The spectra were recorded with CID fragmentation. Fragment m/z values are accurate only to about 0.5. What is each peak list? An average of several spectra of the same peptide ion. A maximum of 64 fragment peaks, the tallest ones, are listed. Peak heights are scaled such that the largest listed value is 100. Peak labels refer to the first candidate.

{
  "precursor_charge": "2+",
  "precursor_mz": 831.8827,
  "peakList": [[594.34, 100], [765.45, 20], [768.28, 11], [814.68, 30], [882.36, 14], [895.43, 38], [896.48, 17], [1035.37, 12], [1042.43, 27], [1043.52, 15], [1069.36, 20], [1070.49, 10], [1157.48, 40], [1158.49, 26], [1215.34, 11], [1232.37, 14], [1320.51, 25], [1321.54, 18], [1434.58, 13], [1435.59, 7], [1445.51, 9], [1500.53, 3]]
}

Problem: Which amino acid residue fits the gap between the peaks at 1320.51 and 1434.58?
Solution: They sit 114.07 apart, and that matches asparagine (N) (residue mass 114.04).

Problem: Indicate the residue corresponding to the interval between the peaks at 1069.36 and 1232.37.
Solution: Gap: 163.01 | Match: tyrosine (Y) | Residue mass: 163.06

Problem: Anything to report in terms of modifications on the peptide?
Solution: No.

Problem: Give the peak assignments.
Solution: 594.34 [y5], 1157.48 [y10], 895.43 [y8], 1042.43 [y9], 1158.49 [y10 iso1], 1320.51 [y11], 1069.36 [b9], 1321.54 [y11 iso1], 896.48 [y8 iso1], 1043.52 [y9 iso1], 1232.37 [b10], 1434.58 [y12], 1215.34 [b10-NH3], 768.28 [b6], 1070.49 [b9 iso1], 1445.51 [b12], 1435.59 [y12 iso1]

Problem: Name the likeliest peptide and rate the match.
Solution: NNNYDFMAVYNVAK
Confidence: confident, 99%